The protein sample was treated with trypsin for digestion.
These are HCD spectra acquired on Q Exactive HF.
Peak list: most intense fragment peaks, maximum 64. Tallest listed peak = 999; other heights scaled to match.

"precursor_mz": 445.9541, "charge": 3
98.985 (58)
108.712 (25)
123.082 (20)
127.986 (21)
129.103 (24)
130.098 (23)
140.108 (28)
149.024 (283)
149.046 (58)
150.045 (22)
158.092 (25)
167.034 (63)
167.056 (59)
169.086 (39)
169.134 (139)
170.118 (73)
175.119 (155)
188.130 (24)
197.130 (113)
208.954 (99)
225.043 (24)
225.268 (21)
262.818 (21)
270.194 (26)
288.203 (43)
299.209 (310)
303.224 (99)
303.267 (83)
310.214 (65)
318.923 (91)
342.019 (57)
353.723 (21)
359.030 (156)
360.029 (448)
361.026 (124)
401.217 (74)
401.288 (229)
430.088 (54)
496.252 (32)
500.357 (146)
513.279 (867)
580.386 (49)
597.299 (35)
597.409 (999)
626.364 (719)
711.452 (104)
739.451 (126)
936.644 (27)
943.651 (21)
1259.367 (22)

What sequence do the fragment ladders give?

The precursor ion at m/z 445.9541 carries charge 3+, so its neutral mass is 1334.840 Da.

y ions: C-terminus first, starting mass water plus a proton (19.018):
y1 175.119: +156.101 = R
y2 288.203: +113.084 = L/I
y3 401.288: +113.085 = L/I
y4 500.357: +99.069 = V
y5 597.409: +97.052 = P
MH+ minus the last y ion: 738.44 = a stretch that the mass alone does not identify

In the b series, reading runs from the N-terminus and begins at a proton (1.007):
b2 270.194: +269.187 = a gap (could be L/I + R, in either order)
b4 513.279: +243.085 = a gap (could be D + Q, or E + N, or G + W, in either order)
b5 626.364: +113.085 = L/I
b6 739.451: +113.087 = L/I

Sequence with mass gaps: (269.187 Da)(243.085 Da)LLPVLLR. Each L may be isoleucine.

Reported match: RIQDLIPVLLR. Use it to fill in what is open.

269.187: RI, 269.185 by calculation
243.085: QD, 243.086 by calculation
Its calculated mass is 1334.840 Da, and the precursor gives 1334.840.

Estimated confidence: high, 99%
Fragment matches: [(597.41, "y5+"), (513.28, "b4+"), (626.36, "b5+"), (299.21, "y5++"), (401.29, "y3+"), (175.12, "y1+"), (500.36, "y4+"), (169.13, "internal-PV-CO"), (739.45, "b6+"), (197.13, "internal-PV"), (711.45, "a6+"), (310.21, "internal-IPV"), (580.39, "y5-NH3+"), (288.20, "y2+"), (496.25, "b4-NH3+"), (270.19, "b2+"), (158.09, "y1-NH3+")]